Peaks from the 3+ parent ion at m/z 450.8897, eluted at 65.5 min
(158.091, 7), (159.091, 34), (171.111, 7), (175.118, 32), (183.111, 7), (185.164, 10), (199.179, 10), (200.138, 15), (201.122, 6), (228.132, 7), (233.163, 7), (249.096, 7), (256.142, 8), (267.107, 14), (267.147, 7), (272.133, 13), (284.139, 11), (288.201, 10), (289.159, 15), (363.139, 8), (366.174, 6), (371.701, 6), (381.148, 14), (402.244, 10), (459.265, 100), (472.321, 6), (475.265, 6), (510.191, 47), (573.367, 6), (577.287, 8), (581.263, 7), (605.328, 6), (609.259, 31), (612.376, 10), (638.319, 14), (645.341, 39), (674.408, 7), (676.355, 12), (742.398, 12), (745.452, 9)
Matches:
1) NEHEVPWGINR, 99%
Elemental formula: C59H87N19O18
Calculated monoisotopic mass: 1349.6476 Da
Cleavages seen: 8 of 10
Measured neutral mass: 1349.647 Da
Order taken from the database: N1-H3
Assignments: {"158.091": "y1-NH3", "159.091": "immonium W", "171.111": "internal GI", "175.118": "y1", "200.138": "internal IN-CO", "228.132": "internal IN", "249.096": "internal EH-H2O", "256.142": "internal PW-CO", "267.107": "internal EH", "272.133": "y2-NH3", "284.139": "internal PW", "289.159": "y2", "363.139": "b3-H2O", "366.174": "internal HEV", "371.701": "y6^2", "381.148": "b3", "402.244": "y3", "459.265": "y4", "510.191": "b4", "581.263": "a5", "609.259": "b5", "645.341": "y5", "742.398": "y6"}

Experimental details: Cleavage enzyme: trypsin. What were the spectra measured on? Q Exactive.